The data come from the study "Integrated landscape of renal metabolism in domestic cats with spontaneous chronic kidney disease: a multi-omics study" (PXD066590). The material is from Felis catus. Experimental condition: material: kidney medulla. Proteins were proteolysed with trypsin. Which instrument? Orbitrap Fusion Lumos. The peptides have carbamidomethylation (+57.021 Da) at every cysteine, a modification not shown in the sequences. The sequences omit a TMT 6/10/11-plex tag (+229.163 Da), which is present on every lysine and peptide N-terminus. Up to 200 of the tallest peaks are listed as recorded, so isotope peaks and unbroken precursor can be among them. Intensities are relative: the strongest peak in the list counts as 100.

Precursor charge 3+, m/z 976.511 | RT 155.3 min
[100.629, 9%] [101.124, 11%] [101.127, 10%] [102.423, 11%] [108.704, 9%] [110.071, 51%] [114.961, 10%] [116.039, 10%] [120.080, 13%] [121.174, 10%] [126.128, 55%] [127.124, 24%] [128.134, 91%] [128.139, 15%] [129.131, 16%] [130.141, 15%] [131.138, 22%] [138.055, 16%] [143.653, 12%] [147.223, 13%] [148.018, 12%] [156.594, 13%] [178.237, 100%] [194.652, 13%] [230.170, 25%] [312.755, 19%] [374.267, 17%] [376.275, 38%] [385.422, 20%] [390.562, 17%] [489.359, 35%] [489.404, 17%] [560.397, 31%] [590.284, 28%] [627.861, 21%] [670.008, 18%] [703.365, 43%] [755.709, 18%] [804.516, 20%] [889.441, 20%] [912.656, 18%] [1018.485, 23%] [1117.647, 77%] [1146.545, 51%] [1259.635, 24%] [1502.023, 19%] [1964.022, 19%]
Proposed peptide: ACELWEQILWDHPTDMLALK, 99%
Calculated mass: 2926.5127 Da | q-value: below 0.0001 | Organism: Felis catus | Order not shown by the fragments: A1-E3, L9-D11, P13-D15, M16-L17
Peak assignments: 110.071 (Imm-H), 126.128 (reporter ion), 127.124 (reporter ion), 128.134 (reporter ion), 128.139 (reporter ion), 129.131 (reporter ion), 130.141 (reporter ion), 131.138 (reporter ion), 230.170 (tag ion), 376.275 (y1), 489.359 (y2), 560.397 (y3), 590.284 (b3), 627.861 (y9++), 703.365 (b4), 804.516 (y5), 889.441 (b5), 1018.485 (b6), 1117.647 (y8), 1146.545 (b7), 1259.635 (b8)